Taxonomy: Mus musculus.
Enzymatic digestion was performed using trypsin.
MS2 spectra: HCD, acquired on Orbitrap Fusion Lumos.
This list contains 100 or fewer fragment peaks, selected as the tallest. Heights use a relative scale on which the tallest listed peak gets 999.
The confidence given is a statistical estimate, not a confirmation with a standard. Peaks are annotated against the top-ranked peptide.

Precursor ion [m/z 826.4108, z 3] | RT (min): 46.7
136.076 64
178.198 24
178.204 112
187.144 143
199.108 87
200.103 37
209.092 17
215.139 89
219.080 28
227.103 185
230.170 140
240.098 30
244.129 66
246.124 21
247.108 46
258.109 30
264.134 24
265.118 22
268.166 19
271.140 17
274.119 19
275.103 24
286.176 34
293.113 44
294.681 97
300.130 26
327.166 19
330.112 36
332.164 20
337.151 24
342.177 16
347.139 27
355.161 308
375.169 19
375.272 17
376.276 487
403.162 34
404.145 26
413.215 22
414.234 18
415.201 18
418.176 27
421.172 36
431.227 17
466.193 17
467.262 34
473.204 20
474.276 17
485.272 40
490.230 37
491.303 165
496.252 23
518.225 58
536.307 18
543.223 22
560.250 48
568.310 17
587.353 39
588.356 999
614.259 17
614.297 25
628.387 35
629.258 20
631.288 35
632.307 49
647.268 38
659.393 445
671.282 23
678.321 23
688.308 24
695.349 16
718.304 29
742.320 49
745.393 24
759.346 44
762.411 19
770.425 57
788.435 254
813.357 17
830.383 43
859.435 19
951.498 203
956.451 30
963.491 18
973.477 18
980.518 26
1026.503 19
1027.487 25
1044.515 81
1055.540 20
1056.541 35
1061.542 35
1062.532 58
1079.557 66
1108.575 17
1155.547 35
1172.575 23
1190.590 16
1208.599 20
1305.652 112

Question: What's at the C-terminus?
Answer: Lysine, symbol K.

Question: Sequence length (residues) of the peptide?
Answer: Peptide length = 20 residues.

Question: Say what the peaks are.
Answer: y3 = 588.356, y1 = 376.276, y4 = 659.393, int QPE = 355.161, y5 = 788.435, y6 = 951.498, int PE = 227.103, y2 = 491.303, a2 = 187.144, cleaved tag = 230.170, y9 = 1305.652, y3 2+ = 294.681, b2 = 215.139, int PE-CO = 199.108, b10 = 1044.515, y7 = 1079.557, Y immonium = 136.076, y7-NH3 = 1062.532, int PEQY = 518.225, y5-H2O = 770.425, b6 = 632.307, int YE = 293.113, b5 = 485.272, int PEQYE = 647.268, int AQ = 200.103, int EQY = 421.172, y7-H2O = 1061.542, b11-NH3 = 1155.547, int EQY-H2O = 403.162, b3 = 286.176, b5-H2O = 467.262, int EQ = 258.109, int EQ-H2O = 240.098, b9-NH3 = 956.451, int PEQYEA = 718.304, int AM[Oxidation] = 219.080, int QAM[Oxidation] = 347.139, int AQAM[Oxidation] = 418.176, b10-CH4SO = 980.518, int NNA = 300.130, b10-NH3 = 1027.487, b6-H2O = 614.297, int QPE-H2O = 337.151, int YE-H2O = 275.103, b7 = 745.393, b11 = 1172.575, int LNNA = 413.215, int YE-CO = 265.118, int AM[Oxidation]L = 332.164, y8 = 1208.599, b8 = 859.435, int M[Oxidation]LN = 375.169, b3-H2O = 268.166, b10-H2O = 1026.503, b9 = 973.477, b4 = 414.234, b11-CH4SO = 1108.575, int AQA = 271.140, y2-NH3 = 474.276, b6-CH4SO = 568.310, int PE-H2O = 209.092, y8-H2O = 1190.590, int LNN = 342.177

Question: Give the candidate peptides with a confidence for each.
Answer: TLAQAM[Oxidation]LNNAQPEQYEAPDK[TMT6plex]
Match confidence: near certain